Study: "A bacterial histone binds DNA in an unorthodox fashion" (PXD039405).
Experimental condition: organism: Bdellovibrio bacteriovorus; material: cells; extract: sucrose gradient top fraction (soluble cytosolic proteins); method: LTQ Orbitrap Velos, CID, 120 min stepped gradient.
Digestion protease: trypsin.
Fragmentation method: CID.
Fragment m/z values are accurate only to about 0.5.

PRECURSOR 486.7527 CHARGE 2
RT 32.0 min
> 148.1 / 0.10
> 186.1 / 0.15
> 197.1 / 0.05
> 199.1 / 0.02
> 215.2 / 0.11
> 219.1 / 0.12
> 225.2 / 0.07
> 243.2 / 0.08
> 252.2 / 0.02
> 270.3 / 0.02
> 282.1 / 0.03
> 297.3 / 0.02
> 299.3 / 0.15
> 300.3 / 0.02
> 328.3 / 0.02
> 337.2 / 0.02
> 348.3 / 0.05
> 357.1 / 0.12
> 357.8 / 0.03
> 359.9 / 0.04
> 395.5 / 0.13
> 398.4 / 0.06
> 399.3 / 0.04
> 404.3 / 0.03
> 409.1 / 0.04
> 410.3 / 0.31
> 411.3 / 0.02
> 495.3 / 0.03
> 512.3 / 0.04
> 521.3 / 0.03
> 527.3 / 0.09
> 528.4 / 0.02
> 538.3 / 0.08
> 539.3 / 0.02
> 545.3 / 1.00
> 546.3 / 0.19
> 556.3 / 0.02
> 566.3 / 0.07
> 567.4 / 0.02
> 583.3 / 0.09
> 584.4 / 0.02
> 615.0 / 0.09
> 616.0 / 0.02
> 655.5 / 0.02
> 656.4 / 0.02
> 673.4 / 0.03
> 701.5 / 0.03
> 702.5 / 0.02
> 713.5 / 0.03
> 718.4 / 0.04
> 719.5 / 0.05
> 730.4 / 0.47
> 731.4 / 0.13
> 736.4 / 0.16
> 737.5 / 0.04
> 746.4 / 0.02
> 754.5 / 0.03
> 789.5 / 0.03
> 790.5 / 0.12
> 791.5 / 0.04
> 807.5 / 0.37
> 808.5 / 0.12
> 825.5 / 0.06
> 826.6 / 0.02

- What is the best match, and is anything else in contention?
  EIGQKPTAE (high)

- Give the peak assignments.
  y(1) +E at 148.1, y(2) +A at 219.1, y(5) +KPT at 545.3, y(6) +Q at 673.4, y(7) +G at 730.4, b(2) +EI at 243.2, b(5) +GQK at 556.3, b(7) +PT at 754.5, y(5)-H2O at 527.3, y(6)-NH3 at 656.4, y(7)-NH3 at 713.5, b(2)-H2O at 225.2, b(3)-H2O at 282.1, b(4)-H2O at 410.3, b(5)-H2O at 538.3, b(7)-H2O at 736.4, b(8)-H2O at 807.5, a(2) at 215.2, y(5) iso1 at 546.3, y(7) iso1 at 731.4

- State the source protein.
  Transcriptional regulator, MarR family (Bd0646, Q6MQ39, Bdellovibrio bacteriovorus), residues 175 to 183.